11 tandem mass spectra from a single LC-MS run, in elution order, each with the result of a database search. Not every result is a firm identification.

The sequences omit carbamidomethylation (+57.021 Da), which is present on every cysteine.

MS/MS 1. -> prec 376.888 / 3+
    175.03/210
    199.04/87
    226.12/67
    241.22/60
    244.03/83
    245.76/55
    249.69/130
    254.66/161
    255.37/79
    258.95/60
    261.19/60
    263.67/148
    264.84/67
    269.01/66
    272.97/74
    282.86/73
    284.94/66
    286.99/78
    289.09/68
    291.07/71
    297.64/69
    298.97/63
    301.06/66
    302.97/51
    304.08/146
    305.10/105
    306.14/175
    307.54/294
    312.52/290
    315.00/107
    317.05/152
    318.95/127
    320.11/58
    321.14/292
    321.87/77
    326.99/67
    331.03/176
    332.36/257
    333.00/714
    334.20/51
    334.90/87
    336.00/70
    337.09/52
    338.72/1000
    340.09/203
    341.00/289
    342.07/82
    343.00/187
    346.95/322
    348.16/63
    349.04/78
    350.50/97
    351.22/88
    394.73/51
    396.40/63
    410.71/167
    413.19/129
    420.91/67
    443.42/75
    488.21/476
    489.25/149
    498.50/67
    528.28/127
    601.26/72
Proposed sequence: DQRKLIAER
Confidence: near certain
Mods: none | Source protein: Uncharacterized protein C458.02c (SPAC458.02c, Q9P3W6) | Precursor neutral mass: 1127.642 Da | Residues the ladder does not order: R3-K4, I6-A7
Fragment annotation: 175.03 (y1) | 304.08 (y2) | 488.21 (y4) | 601.26 (y5) | 338.72 (y8(3+)) | 244.03 (b2) | 528.28 (b4) | 321.14 (b5(2+)) | 413.19 (b7(2+)) | 489.25 (y4 iso1)

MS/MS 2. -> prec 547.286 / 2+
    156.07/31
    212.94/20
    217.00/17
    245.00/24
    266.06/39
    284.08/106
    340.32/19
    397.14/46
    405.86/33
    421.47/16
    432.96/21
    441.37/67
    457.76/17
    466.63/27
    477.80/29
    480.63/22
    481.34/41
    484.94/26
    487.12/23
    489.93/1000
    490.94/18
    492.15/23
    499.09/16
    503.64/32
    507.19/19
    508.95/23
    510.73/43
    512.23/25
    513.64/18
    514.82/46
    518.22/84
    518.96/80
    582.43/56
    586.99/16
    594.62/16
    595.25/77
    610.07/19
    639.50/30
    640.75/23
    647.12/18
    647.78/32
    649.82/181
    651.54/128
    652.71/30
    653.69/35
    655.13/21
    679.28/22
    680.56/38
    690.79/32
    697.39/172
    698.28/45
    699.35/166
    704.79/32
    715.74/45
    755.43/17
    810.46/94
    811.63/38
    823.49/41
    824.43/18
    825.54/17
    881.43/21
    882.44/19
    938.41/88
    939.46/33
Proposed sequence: DPAIDNKALH
Confidence: near certain
Mods: none | Source protein: Polyadenylate-binding protein, cytoplasmic and nuclear (pab1, P31209) | Precursor neutral mass: 1092.557 Da | Residues the ladder does not order: N6-L9
Fragment annotation: 156.07 (y1) | 582.43 (y5) | 697.39 (y6) | 810.46 (y7) | 405.86 (y7(2+)) | 881.43 (y8) | 441.37 (y8(2+)) | 489.93 (y9(2+)) | 284.08 (b3) | 397.14 (b4) | 512.23 (b5) | 938.41 (b9) | 679.28 (y6-H2O) | 266.06 (b3-H2O) | 698.28 (y6 iso1) | 811.63 (y7 iso1) | 939.46 (b9 iso1)

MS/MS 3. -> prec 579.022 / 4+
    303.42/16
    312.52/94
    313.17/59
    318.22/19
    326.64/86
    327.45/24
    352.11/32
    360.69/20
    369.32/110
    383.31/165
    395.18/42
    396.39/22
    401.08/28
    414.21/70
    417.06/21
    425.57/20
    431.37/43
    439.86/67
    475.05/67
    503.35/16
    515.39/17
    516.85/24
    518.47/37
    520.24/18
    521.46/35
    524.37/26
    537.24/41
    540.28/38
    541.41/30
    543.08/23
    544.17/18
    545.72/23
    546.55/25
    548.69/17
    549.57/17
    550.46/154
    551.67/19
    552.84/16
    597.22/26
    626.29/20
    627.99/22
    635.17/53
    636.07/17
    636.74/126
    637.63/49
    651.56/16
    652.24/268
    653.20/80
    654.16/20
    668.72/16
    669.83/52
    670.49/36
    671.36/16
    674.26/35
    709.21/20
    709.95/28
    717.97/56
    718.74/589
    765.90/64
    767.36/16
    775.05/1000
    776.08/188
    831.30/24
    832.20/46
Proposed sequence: DERNHILYSNRSACYASEK
Confidence: very likely
Mods: only the fixed ones | Source protein: Heat shock protein sti1 homolog (sti1, Q9USI5) | Precursor neutral mass: 2312.059 Da | Residues the ladder does not order: D1-R3, N4-H5, S9-C14, Y15-K19
Fragment annotation: 597.22 (y5) | 636.74 (y11(2+)) | 718.74 (y12(2+)) | 775.05 (y13(2+)) | 401.08 (b3) | 652.24 (b5) | 326.64 (b5(2+)) | 383.31 (b6(2+) or b3-H2O) | 653.20 (b5 iso1)

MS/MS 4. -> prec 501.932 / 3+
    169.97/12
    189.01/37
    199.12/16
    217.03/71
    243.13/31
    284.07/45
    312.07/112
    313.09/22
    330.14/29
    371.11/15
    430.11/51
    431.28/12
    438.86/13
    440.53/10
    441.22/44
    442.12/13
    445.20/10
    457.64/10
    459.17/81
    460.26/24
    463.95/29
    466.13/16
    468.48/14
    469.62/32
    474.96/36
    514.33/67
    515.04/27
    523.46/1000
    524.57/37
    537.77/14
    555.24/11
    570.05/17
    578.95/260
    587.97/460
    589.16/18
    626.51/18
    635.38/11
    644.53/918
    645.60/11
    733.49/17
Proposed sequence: DTLEPNTPHKPLAA
Confidence: very likely
Mods: none | Source protein: Probable succinate dehydrogenase [ubiquinone] flavoprotein subunit, mitochondrial (sdh1, Q9UTJ7) | Precursor neutral mass: 1502.774 Da | Residues the ladder does not order: D1-T2, N6-A14
Fragment annotation: 474.96 (y9(2+)) | 523.46 (y10(2+)) | 587.97 (y11(2+)) | 644.53 (y12(2+)) | 430.11 (y12(3+)) | 217.03 (b2) | 330.14 (b3) | 459.17 (b4) | 514.33 (y10-H2O(2+)) | 578.95 (y11-H2O(2+)) | 312.07 (b3-H2O) | 441.22 (b4-H2O) | 189.01 (a2) | 442.12 (b4-H2O iso1) | 460.26 (b4 iso1)

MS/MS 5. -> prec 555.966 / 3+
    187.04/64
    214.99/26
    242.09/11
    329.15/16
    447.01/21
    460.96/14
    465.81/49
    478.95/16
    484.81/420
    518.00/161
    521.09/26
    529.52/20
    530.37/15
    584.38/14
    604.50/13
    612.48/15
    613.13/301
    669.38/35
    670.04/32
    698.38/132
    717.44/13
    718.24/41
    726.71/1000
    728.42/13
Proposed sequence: DVGGIGQKGTGRRFFA
Confidence: very likely
Mods: none | Source protein: Putative coatomer subunit alpha (SPBPJ4664.04, Q96WV5) | Precursor neutral mass: 1664.876 Da | Residues the ladder does not order: G6-A16
Fragment annotation: 613.13 (y11(2+)) | 669.38 (y12(2+)) | 698.38 (y13(2+)) | 465.81 (y13(3+)) | 726.71 (y14(2+)) | 484.81 (y14(3+)) | 518.00 (y15(3+)) | 214.99 (b2) | 187.04 (a2)

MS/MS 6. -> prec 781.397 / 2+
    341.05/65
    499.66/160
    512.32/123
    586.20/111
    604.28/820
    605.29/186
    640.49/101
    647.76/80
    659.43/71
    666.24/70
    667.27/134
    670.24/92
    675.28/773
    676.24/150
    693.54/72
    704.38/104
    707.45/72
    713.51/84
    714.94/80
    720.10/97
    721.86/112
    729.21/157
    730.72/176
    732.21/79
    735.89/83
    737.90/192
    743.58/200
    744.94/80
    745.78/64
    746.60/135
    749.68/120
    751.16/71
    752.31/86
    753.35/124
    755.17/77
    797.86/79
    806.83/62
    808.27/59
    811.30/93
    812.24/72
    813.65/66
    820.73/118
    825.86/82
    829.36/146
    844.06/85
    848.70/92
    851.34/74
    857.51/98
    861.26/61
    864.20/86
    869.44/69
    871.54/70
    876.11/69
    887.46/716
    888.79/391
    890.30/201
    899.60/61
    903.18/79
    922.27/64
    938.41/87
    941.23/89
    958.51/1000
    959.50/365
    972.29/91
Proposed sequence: DIFAKQALAPDQSAS
Confidence: very likely
Mods: none | Source protein: Uncharacterized oxidoreductase C663.06c (SPCC663.06c, Q7Z9I4) | Precursor neutral mass: 1560.779 Da | Residues the ladder does not order: D1-L8, P10-S15
Fragment annotation: 604.28 (y6) | 675.28 (y7) | 887.46 (b8) | 958.51 (b9) | 869.44 (b8-H2O) | 605.29 (y6 iso1) | 676.24 (y7 iso1) | 959.50 (b9 iso1)

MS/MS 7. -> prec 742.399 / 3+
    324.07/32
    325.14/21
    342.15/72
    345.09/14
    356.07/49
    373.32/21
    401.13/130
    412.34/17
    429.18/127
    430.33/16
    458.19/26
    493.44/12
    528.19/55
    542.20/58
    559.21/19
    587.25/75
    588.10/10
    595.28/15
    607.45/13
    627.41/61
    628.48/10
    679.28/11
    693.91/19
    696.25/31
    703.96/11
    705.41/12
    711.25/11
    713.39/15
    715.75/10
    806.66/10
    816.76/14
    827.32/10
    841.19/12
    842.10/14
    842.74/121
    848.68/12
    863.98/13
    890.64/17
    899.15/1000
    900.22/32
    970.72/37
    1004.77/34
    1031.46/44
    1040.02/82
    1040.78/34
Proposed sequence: DAVMIQQSRIASRNLLPNAQ
Confidence: very likely
Mods: none | Source protein: Chorismate synthase (SPCC1223.14, O74413) | Precursor neutral mass: 2224.175 Da | Residues the ladder does not order: D1-V3, M4-L15, P17-N18
Fragment annotation: 429.18 (y4) | 970.72 (y17(2+)) | 842.74 (b15(2+)) | 899.15 (b16(2+)) | 1004.77 (b18(2+)) | 1040.02 (b19(2+)) | 430.33 (y4 iso1)

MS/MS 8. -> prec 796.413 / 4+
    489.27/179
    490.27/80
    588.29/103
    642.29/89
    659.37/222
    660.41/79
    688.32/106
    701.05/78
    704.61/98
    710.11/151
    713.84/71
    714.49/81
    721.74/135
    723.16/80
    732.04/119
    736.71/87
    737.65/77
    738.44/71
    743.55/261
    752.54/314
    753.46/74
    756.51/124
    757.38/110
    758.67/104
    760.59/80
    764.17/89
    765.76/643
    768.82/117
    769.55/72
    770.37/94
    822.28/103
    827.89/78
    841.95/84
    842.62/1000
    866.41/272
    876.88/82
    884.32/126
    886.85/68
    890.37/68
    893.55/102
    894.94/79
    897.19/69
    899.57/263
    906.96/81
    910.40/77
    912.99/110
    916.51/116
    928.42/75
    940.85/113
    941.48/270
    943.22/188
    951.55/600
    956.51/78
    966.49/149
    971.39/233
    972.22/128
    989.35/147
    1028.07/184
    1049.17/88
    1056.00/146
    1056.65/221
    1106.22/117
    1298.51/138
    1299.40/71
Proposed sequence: DKYLYSSEENTKAGALLGIGVTNVAVRNEA
Confidence: very likely
Mods: none | Source protein: 26S proteasome regulatory subunit rpn1 (rpn1, P87048) | Precursor neutral mass: 3181.623 Da | Residues the ladder does not order: D1-S6, S7-A13, G14-G18, I19-G20, V21-V24, R27-A30
Fragment annotation: 489.27 (y4) | 588.29 (y5) | 659.37 (y6) | 770.37 (b6) | 765.76 (b13(2+)) | 971.39 (b18(2+)) | 1056.00 (b20(2+)) | 704.61 (b20(3+)) | 1298.51 (b25(2+)) | 956.51 (y9-NH3) | 752.54 (b6-H2O) | 490.27 (y4 iso1) | 660.41 (y6 iso1) | 753.46 (b6-H2O iso1)

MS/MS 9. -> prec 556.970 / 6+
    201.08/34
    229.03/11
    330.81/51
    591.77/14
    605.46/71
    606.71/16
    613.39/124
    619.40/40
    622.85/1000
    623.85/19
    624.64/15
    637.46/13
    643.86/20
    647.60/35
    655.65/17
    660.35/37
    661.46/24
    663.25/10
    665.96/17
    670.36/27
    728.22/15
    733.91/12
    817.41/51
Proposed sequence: DLSNQLERILSRKFPEGWEKHLPVYKPG
Confidence: toss-up
Precursor neutral mass: 3335.776 Da
Fragment annotation: 660.35 (y6) | 330.81 (y6(2+)) | 201.08 (a2)

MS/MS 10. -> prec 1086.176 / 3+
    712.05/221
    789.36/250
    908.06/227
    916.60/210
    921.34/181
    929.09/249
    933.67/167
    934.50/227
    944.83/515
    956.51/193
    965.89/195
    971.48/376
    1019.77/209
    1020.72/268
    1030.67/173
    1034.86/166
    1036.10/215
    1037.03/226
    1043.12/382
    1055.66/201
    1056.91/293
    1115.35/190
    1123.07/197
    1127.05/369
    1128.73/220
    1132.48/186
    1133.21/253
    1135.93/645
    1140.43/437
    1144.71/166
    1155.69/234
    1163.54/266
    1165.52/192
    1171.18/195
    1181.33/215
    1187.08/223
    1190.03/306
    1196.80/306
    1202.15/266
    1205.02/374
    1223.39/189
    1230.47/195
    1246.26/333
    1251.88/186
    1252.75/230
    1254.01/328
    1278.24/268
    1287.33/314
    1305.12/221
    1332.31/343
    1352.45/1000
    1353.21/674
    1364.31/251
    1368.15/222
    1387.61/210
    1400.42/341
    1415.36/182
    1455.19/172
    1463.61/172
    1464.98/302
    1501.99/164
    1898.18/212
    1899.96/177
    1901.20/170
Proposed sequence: DFYKPDLTSEYPYVDGHFSLECYVKAL
Confidence: very likely
Mods: only the fixed ones | Source protein: Hydroxymethylglutaryl-CoA synthase (hcs1, P54874) | Precursor neutral mass: 3255.506 Da | Residues the ladder does not order: D1-Y3, P5-D6, T8-E21, Y23-V24, K25-L27
Fragment annotation: 1190.03 (y20(2+)) | 1246.26 (y21(2+)) | 1352.45 (y23(2+)) | 944.83 (y24(3+)) | 1252.75 (b21(2+)) | 1332.31 (b22(2+)) | 1463.61 (b24(2+))

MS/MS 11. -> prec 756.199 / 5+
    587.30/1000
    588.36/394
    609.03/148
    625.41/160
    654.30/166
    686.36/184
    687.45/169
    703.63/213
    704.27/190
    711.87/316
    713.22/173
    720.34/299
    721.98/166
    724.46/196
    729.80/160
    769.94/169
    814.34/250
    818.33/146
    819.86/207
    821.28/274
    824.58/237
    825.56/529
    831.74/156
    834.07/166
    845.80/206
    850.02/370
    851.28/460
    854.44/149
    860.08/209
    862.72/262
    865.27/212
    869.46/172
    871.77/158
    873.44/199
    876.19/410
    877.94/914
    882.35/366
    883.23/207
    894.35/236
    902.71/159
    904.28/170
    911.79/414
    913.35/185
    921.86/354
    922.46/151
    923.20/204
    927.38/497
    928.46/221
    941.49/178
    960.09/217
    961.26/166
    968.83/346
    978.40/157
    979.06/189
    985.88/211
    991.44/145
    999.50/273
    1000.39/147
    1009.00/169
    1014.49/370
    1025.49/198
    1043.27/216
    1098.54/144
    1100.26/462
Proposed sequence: DHQVGLSYVVKLMQEDLATLNKQLTEHVPQSQK
Confidence: near certain
Mods: none | Source protein: Nucleoporin nup44 (nup44, O42963) | Precursor neutral mass: 3775.959 Da | Residues the ladder does not order: D1-V4, G5-V9, L12-D16, L20-N21, K22-H27, P29-K33
Fragment annotation: 587.30 (y5) | 686.36 (y6) | 711.87 (y12(2+)) | 825.56 (y14(2+)) | 876.19 (y15(2+)) | 911.79 (y16(2+)) | 851.28 (y22(3+)) | 1100.26 (y29(3+)) | 999.50 (b9) | 1098.54 (b10) | 921.86 (b16(2+)) | 978.40 (b17(2+)) | 1014.49 (b18(2+) or y26(3+)) | 588.36 (y5 iso1) | 1000.39 (b9 iso1)

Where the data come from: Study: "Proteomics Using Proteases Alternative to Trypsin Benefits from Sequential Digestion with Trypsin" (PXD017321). The sample analysed here came from Schizosaccharomyces pombe OY26. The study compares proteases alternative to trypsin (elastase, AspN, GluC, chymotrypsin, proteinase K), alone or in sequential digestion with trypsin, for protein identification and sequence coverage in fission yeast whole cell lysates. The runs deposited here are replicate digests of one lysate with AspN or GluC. Conditions of this sample: strain: oy26; material: whole cell lysate; extract: in-gel digest with AspN. Enzymatic digestion was performed using Asp-N. How were the spectra acquired? On LTQ Orbitrap Elite, using CID. Low-resolution MS/MS; allow 0.5 m/z on fragment masses.